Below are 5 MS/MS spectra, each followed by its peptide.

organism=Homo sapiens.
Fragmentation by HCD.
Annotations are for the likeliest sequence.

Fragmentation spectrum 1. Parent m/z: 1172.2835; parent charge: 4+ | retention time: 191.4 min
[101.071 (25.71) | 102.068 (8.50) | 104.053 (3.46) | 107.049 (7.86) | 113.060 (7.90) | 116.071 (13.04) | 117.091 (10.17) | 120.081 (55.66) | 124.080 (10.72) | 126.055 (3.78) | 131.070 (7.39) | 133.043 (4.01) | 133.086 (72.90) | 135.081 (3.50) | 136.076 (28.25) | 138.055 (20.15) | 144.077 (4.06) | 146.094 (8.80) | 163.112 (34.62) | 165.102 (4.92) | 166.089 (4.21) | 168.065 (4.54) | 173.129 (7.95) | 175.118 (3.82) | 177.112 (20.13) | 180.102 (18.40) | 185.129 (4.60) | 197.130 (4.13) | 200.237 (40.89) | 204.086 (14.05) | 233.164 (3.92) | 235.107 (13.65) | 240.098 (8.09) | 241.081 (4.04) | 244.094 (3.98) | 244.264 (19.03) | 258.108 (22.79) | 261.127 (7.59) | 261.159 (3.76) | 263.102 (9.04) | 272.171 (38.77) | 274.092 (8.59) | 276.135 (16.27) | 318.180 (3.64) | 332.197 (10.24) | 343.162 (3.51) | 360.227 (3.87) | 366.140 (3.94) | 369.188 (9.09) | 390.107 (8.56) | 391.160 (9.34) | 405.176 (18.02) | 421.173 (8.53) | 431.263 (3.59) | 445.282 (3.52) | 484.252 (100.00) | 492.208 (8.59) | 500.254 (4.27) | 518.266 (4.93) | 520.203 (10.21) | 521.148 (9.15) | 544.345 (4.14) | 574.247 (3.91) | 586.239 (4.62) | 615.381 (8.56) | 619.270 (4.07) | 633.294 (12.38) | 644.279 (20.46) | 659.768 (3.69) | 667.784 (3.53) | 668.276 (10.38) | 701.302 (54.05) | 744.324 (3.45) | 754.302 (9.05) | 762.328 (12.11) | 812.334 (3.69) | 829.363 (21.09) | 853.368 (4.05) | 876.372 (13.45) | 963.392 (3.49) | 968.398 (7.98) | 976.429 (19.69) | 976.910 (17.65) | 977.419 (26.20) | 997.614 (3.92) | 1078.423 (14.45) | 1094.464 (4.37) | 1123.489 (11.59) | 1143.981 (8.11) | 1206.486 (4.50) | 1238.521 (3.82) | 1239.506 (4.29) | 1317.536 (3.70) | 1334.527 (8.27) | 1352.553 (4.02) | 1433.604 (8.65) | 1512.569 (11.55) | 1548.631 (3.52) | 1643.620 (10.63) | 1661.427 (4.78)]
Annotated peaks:
y1 +P: 116.071
y2 +R: 272.171
y4 +PD: 484.252
y5 +C(+57.02): 644.279
y6 +G: 701.302
y7 +Q: 829.363
y8 +F: 976.429
y9 +F: 1123.489
y10 +D: 1238.521
y11 +N: 1352.553
y12 +C(+57.02): 1512.569
y13 +M: 1643.620
b2 +LM(+15.99): 261.127
b4 +GS: 405.176
b5 +L: 518.266
b6 +D: 633.294
b7 +E: 762.328
b8 +N: 876.372
b9 +S: 963.392
b10 +D: 1078.423
b11 +Q: 1206.486
b12 +Q: 1334.527
b13 +V: 1433.604
b14 +D: 1548.631
y3-H2O: 369.188
y7-NH3: 812.334
y11-H2O++: 667.784
y11-NH3++: 668.276
b5-H2O: 500.254
b7-H2O: 744.324
b12-NH3: 1317.536
internal LA: 185.129
internal FL-CO: 233.164
internal YA: 235.107
internal QE-H2O: 240.098
internal QE: 258.108
internal FL: 261.159
internal DF: 263.102
internal FQ: 276.135
internal AVF: 318.180
internal FLA: 332.197
internal QVD: 343.162
internal VFL: 360.227
internal C(+57.02)ND: 390.107
internal DFQ: 391.160
internal AVFL: 431.263
internal QEYA: 492.208
internal DFQE: 520.203
internal MC(+57.02)ND: 521.148
imm. Q: 101.071
imm. M: 104.053
imm. F: 120.081
imm. C(cam): 133.043
imm. Y: 136.076
Proposed peptide: LM(+15.99)GSLDENSDQQVDFQEYAVFLALITVMC(+57.02)NDFFQGC(+57.02)PDRP
P(correct): 99%
Formula: C204H305N51O68S4 | Precursor mass error: +4.1 ppm | Backbone bonds with an ion: 24 of 39 | From protein: Protein S100-A2 (S100A2, P29034)

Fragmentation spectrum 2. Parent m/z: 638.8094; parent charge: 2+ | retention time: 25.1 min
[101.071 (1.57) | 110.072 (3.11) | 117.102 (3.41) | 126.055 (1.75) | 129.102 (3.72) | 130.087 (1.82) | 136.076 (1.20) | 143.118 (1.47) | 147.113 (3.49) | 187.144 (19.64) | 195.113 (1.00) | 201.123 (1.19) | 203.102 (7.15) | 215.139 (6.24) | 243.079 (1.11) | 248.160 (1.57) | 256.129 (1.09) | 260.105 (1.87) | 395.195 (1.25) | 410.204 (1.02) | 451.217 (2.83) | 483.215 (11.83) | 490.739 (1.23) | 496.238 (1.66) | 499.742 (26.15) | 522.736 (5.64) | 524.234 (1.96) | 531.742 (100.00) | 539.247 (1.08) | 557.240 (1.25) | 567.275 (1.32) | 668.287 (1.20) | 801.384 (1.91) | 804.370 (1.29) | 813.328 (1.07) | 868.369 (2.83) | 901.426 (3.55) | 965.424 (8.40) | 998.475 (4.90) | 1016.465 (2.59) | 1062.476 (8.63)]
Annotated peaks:
y1 +K: 147.113
y2 +T: 248.160
y3 +M(+15.99): 395.195
y4 +E: 524.234
y7 +SQE: 868.369
y8 +P: 965.424
y8++: 483.215
y9 +P: 1062.476
y9++: 531.742
b2 +TL: 215.139
y1-H2O: 129.102
y1-NH3: 130.087
y7-CH4SO: 804.370
y8-CH4SO: 901.426
y8-CH4SO++: 451.217
y9-CH4SO: 998.475
y9-CH4SO++: 499.742
y9-H2O++: 522.736
a2: 187.144
internal PP: 195.113
internal PPSQ: 410.204
internal PPSQE: 539.247
internal PPSQEE: 668.287
imm. Q: 101.071
Proposed peptide: TLPPSQEEM(+15.99)TK
P(correct): 99%
Formula: C53H89N13O21S | Precursor mass error: +2.0 ppm | Backbone bonds with an ion: 7 of 10 | From protein: Immunoglobulin heavy constant gamma 4 (IGHG4, P01861)

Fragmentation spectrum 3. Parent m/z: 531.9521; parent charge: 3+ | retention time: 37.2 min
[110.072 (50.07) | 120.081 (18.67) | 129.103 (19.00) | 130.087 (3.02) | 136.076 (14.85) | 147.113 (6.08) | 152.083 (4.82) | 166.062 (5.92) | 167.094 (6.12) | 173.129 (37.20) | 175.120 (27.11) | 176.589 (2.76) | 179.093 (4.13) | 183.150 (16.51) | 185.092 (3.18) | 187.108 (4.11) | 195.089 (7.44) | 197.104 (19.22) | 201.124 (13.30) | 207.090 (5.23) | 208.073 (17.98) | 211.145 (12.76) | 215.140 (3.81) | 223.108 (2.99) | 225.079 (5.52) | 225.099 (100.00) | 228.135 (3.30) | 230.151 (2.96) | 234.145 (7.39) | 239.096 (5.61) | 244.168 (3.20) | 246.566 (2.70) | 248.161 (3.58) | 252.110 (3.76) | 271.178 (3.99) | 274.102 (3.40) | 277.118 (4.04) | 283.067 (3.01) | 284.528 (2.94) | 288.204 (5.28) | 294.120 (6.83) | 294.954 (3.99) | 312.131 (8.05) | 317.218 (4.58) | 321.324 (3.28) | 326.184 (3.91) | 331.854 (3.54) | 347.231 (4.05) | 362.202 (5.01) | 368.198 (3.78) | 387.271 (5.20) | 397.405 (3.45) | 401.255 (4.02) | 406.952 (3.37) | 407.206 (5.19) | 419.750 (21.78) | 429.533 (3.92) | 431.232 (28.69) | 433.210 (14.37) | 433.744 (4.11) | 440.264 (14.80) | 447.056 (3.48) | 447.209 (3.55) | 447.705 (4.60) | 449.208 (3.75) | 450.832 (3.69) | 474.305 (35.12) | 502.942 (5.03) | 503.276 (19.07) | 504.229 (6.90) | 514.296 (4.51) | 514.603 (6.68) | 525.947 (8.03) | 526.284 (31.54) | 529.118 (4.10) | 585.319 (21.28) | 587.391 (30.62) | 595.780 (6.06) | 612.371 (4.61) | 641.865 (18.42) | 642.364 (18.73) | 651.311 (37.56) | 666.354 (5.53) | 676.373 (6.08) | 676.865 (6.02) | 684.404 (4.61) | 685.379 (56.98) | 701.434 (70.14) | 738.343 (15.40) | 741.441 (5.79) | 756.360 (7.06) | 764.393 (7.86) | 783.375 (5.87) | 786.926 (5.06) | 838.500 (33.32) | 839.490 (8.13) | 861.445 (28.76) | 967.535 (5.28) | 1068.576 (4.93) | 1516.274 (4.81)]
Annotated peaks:
y1 +R: 175.120
y2 +L: 288.204
y3 +V: 387.271
y4 +S: 474.305
y5 +L: 587.391
y6 +N: 701.434
y7 +H: 838.500
y7++: 419.750
y8 +E: 967.535
y9 +T: 1068.576
y10++ +T: 585.319
y11++ +L: 641.865
y12++ +S: 685.379
y13+++ +H: 502.942
b2 +SH: 225.099
b3 +S: 312.131
b7: 756.360
b8++ +H: 447.209
b9++ +N: 504.229
y2-NH3: 271.178
y6-NH3: 684.404
y12-H2O++: 676.373
y12-NH3++: 676.865
b2-H2O: 207.090
b3-H2O: 294.120
b4-H2O: 407.206
b7-H2O: 738.343
b11-NH3++: 595.780
a2: 197.104
parent-H2O+++: 525.947
internal SL-CO: 173.129
internal SV: 187.108
internal SL: 201.124
internal LT: 215.140
internal NL: 228.135
internal HN: 252.110
imm. H: 110.072
y11++ isotope: 642.364
Proposed peptide: SHSLTTEHNLSVLR
P(correct): 99%
Formula: C67H112N22O23 | Precursor mass error: +4.6 ppm | Backbone bonds with an ion: 13 of 13 | From protein: Protein mono-ADP-ribosyltransferase PARP12 (PARP12, Q9H0J9)

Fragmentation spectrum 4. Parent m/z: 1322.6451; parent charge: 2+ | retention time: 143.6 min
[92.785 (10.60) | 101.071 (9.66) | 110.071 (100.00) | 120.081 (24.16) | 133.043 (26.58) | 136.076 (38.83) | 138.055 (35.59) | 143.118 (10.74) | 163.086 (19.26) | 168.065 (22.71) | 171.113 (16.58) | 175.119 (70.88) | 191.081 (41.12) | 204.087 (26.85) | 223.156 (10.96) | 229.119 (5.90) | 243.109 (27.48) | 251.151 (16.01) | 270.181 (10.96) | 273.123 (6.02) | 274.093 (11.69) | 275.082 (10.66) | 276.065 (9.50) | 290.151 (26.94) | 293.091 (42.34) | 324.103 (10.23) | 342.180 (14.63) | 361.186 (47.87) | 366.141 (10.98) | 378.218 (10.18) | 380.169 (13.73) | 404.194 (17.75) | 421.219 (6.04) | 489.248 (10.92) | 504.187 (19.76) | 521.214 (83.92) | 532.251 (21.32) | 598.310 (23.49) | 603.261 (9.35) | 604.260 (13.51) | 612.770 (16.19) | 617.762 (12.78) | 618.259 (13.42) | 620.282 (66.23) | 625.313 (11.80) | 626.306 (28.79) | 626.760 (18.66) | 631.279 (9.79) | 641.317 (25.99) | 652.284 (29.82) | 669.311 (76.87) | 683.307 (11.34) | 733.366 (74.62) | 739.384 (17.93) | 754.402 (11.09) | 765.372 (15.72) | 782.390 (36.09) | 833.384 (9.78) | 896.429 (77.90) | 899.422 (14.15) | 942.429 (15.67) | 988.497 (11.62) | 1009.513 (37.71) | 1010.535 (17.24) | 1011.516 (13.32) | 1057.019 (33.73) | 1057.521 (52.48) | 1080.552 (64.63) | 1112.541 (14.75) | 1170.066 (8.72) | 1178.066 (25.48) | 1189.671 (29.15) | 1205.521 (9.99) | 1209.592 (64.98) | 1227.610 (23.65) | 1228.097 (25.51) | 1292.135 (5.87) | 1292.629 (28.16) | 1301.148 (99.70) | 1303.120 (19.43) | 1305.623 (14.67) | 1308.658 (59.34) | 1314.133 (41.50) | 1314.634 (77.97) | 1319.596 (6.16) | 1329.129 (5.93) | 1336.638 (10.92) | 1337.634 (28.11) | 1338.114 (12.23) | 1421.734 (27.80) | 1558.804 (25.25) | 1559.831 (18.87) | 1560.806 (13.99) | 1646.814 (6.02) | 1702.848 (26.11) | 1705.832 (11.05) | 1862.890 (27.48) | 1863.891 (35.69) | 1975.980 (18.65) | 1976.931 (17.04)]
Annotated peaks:
y1 +R: 175.119
y3 +GE: 361.186
y4 +C(+57.02): 521.214
y5 +V: 620.282
y6 +L: 733.366
y7 +Y: 896.429
y8 +L: 1009.513
y9 +A: 1080.552
y10 +E: 1209.592
y11 +V: 1308.658
y12 +L: 1421.734
y13 +H: 1558.804
y15 +GS: 1702.848
y16 +C(+57.02): 1862.890
y17 +L: 1975.980
y17++: 988.497
y18++ +H: 1057.019
y20++ +NQ: 1178.066
y21++ +V: 1227.610
b1 +(+43.01)-F: 191.081
b2 +V: 290.151
b3 +N: 404.194
b4 +Q: 532.251
b5 +H: 669.311
b6 +L: 782.390
b7 +C(+57.02): 942.429
y4-NH3: 504.187
y5-NH3: 603.261
y19-NH3++: 1112.541
b5-NH3: 652.284
b6-NH3: 765.372
b10-H2O: 1205.521
b11-NH3: 1319.596
a1: 163.086
a5: 641.317
a6: 754.402
parent-NH3++: 1314.133
internal HL-CO: 223.156
internal VE: 229.119
internal NQ: 243.109
internal HL: 251.151
internal VNQ: 342.180
internal NQH: 380.169
imm. Q: 101.071
imm. H: 110.071
imm. F: 120.081
imm. C(cam): 133.043
imm. Y: 136.076
y18++ isotope: 1057.521
parent-NH3++ isotope: 1314.634
y16 isotope: 1863.891
Proposed peptide: (+43.01)-FVNQHLC(+57.02)GSHLVEALYLVC(+57.02)GER
P(correct): 99%
Formula: C115H178N34O34S2 | Precursor mass error: +2.7 ppm | Backbone bonds with an ion: 19 of 21

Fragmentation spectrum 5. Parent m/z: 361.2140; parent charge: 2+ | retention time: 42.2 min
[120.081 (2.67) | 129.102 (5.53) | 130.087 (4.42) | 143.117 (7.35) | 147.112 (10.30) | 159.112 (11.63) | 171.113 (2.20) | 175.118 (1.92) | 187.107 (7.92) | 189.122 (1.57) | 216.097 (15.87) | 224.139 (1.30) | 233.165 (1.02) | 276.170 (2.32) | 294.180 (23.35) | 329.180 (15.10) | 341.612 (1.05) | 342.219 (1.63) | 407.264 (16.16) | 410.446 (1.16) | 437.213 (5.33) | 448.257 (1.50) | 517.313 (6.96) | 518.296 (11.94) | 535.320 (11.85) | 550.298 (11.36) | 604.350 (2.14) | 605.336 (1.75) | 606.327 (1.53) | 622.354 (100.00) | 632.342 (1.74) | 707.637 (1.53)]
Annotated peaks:
y1 +K: 147.112
y2 +F: 294.180
y3 +L: 407.264
y4 +Q: 535.320
y5 +S: 622.354
b2 +VS: 187.107
y1-H2O: 129.102
y1-NH3: 130.087
y2-H2O: 276.170
y4-H2O: 517.313
y4-NH3: 518.296
a2: 159.112
internal SQ: 216.097
internal SQL: 329.180
imm. F: 120.081
Proposed peptide: VSQLFK
P(correct): 99%
Formula: C34H56N8O9 | Precursor mass error: -5.0 ppm | Backbone bonds with an ion: 5 of 5